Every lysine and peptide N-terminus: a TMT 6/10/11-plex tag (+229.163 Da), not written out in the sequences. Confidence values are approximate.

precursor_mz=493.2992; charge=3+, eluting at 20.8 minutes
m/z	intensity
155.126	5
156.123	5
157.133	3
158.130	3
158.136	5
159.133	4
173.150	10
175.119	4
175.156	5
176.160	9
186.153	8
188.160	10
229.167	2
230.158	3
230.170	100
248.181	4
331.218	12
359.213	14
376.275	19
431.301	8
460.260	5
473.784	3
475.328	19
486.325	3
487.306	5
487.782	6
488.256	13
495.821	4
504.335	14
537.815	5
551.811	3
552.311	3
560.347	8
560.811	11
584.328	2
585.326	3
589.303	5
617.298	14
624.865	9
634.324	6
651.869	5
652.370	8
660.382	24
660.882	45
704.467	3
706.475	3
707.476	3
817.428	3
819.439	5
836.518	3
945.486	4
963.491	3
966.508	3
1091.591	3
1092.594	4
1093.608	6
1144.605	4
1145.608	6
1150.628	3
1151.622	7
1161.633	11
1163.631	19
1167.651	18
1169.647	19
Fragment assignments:
mz,ion
376.275,y1 +K
504.335,y3 +AG
431.301,y4^2 +K
495.821,y5^2 +E
560.347,y6^2 +E
359.213,b1 +E
488.256,b2 +E
617.298,b3 +E
487.782,b4^2 +K
551.811,b6^2 +AG
486.325,y3-H2O
487.306,y3-NH3
331.218,a1
460.260,a2
589.303,a3
230.170,cleaved tag
552.311,b6^2 M+1
ID: EEEKAGK
Certainty: 0.95
Also possible: none close
Chemical formula: C56[13C]12H115N12[15N]3O20; Theoretical neutral mass: 1476.8756 Da; Error: +0.1 ppm; Matched intensity: 40%; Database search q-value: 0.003; Source protein: Envelope-like protein (KIW84_021148, A0A9D4Y7H4); Position in protein: 297-303; Measured neutral mass: 1476.876 Da; Order not fixed by the main ion series: A5-G6

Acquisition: Source organism: Lathyrus oleraceus subsp. oleraceus. The sample: material: seed protein isolate. The proteins were cleaved with trypsin. Spectra were acquired by HCD fragmentation; the instrument was Q Exactive.